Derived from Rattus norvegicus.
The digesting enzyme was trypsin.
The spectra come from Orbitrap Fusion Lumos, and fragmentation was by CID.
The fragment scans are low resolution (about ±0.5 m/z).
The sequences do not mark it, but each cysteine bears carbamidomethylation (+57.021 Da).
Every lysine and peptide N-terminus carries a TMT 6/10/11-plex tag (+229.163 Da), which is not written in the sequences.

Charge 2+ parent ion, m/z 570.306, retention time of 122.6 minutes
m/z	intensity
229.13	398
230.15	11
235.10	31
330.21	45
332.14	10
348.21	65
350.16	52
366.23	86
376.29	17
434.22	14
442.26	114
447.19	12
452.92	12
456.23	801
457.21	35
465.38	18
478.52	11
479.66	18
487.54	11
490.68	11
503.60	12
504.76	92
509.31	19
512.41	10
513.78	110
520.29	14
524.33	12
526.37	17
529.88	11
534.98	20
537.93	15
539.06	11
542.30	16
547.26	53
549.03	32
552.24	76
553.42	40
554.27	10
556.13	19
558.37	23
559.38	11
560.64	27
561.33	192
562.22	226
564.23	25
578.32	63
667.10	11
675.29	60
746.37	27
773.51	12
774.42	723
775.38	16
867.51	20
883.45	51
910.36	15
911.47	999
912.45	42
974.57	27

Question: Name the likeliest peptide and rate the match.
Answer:
1) CGDLVHPL 99%

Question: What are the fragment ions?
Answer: 229.13 y(2); 348.21 y(3)-H2O; 366.23 y(3); 456.23 b(6)++; 504.76 b(7)++; 561.33 p-H2O++; 562.22 b(3); 578.32 y(5); 675.29 b(4); 746.37 a(5); 774.42 b(5); 775.38 b(5) isotope; 883.45 a(6); 911.47 b(6); 912.45 b(6) isotope